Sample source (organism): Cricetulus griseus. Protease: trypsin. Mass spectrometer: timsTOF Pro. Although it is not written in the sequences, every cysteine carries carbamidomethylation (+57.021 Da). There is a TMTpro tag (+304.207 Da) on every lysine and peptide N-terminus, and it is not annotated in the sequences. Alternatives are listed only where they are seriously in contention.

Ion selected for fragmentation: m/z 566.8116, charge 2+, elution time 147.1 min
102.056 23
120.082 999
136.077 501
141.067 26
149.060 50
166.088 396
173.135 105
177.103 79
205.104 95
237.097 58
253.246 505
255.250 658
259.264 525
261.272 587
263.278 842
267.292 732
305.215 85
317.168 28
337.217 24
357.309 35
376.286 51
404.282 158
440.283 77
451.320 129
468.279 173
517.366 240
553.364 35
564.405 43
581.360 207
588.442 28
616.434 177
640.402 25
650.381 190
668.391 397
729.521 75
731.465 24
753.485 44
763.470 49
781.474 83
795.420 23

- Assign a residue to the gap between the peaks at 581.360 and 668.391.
  Taking the difference yields 87.031, in agreement with serine (S), residue mass 87.032.

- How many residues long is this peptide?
  Its length is 7 residues.

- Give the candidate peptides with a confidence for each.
  YISLEGF (0.95)

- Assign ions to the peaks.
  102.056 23 imm(E)
120.082 999 imm(F)
136.077 501 imm(Y)
141.067 26 none
149.060 50 none
166.088 396 y1
173.135 105 none
177.103 79 none
205.104 95 none
237.097 58 none
253.246 505 none
255.250 658 none
259.264 525 none
261.272 587 none
263.278 842 none
267.292 732 none
305.215 85 intact tag
317.168 28 none
337.217 24 none
357.309 35 none
376.286 51 none
404.282 158 none
440.283 77 a1
451.320 129 none
468.279 173 b1
517.366 240 none
553.364 35 a2
564.405 43 none
581.360 207 b2
588.442 28 none
616.434 177 none
640.402 25 a3
650.381 190 b3-H2O
668.391 397 b3
729.521 75 none
731.465 24 none
753.485 44 a4
763.470 49 b4-H2O
781.474 83 b4
795.420 23 none